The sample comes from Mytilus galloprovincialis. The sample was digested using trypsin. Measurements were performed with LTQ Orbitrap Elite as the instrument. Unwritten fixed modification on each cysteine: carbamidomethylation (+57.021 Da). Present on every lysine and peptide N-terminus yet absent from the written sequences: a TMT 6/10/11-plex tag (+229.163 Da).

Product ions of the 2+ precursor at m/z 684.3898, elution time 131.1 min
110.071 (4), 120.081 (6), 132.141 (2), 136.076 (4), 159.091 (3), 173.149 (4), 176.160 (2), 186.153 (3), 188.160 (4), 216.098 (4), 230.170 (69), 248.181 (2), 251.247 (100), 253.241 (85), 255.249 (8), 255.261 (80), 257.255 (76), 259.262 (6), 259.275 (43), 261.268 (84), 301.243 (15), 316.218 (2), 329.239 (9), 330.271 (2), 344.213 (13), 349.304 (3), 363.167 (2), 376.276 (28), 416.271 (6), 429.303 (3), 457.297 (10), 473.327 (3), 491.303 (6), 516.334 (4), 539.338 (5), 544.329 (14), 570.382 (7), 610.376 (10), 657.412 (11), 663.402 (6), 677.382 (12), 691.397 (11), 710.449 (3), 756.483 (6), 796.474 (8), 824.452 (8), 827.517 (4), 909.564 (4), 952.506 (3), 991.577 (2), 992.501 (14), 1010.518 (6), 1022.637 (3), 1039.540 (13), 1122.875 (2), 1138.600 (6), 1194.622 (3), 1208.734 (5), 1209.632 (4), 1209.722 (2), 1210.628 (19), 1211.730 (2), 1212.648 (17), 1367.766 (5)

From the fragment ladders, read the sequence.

The precursor ion (m/z 684.3898, charge 2+) has a neutral mass of 1366.765 Da.

y series from the C-terminal end, starting value H2O + H+ (19.018):
y1 376.276: +357.258 = K(+229.16)
y2 491.303: +115.027 = D
y3 677.382: +186.079 = W
y4 824.452: +147.070 = F
y5 952.506: +128.054 = Q
y6 1039.540: +87.034 = S
Last y ion to MH+: 328.23 = V with the terminal +229.16

b ladder, read from the N-terminal end, beginning with a proton (1.007):
b1 329.239: +328.232 = V with the terminal +229.16
b2 416.271: +87.032 = S
b3 544.329: +128.058 = Q
b4 691.397: +147.068 = F
b6 992.501: +301.104 = perhaps D + W (order unknown)
Mass difference, last b ion to MH+ minus H2O: 357.26 = K(+229.16)

Answer: the peptide is VSQFWDK, with calculated mass 1366.765 Da.

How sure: near certain
Peak labels: 376.276 is y1 | 491.303 is y2 | 677.382 is y3 | 824.452 is y4 | 952.506 is y5 | 1039.540 is y6 | 329.239 is b1 | 416.271 is b2 | 544.329 is b3 | 691.397 is b4 | 992.501 is b6 | 301.243 is a1 | 516.334 is a3 | 663.402 is a4 | 1367.766 is precursor | 120.081 is imm. F | 159.091 is imm. W | 230.170 is intact tag